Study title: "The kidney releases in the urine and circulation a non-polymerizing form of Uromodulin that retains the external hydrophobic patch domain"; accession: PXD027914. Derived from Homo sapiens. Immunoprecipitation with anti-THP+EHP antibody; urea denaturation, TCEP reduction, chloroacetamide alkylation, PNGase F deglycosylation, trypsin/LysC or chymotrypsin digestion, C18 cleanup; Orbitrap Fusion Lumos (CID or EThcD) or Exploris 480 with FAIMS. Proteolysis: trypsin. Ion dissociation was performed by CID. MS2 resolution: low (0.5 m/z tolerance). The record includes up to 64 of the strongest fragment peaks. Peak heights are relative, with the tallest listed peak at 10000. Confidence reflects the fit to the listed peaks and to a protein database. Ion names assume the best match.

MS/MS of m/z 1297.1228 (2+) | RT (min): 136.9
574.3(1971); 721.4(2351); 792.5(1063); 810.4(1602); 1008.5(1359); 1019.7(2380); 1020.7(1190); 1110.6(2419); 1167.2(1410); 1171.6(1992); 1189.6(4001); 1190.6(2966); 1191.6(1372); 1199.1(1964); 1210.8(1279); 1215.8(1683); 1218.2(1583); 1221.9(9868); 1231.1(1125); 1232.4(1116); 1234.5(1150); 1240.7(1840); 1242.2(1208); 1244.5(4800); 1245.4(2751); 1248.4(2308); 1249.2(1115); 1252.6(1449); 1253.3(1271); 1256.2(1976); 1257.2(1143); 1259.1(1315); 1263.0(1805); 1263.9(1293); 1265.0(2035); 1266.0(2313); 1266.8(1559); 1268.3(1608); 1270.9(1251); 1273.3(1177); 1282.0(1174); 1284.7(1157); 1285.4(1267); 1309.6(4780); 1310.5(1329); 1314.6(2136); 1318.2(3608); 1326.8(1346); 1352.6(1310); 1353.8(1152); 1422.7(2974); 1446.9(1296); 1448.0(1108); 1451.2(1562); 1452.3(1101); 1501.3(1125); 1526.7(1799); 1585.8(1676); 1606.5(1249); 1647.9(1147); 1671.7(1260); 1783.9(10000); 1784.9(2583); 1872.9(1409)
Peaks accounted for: y17 = 1783.9; y13 = 1309.6; y14 = 1422.7; y17 isotope = 1784.9; y21 2+ = 1110.6; y7 = 721.4; b10 = 1171.6; y6 = 574.3; y23 2+ = 1240.7; y15 or b14 = 1585.8; b7 = 810.4; y12 = 1252.6; y22 2+ = 1167.2; b17 = 1872.9; y10 or b9 = 1008.5; y13 isotope = 1310.5; b11 = 1284.7; b7-H2O = 792.5
Call: IFLYSGEPTYLGN(+0.98)ETSVFGPTGN(+0.98)K (85%)
Modified residues: deamidation on N13 and deamidation on N23
Elemental formula: C119H173N25O40
Calculated mass: 2592.2272 Da
Mass error: +1.5 ppm
Explained intensity: 33%
Backbone bonds with an ion: 9 of 23
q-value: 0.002
Species: Homo sapiens
Measured neutral mass: 2592.231 Da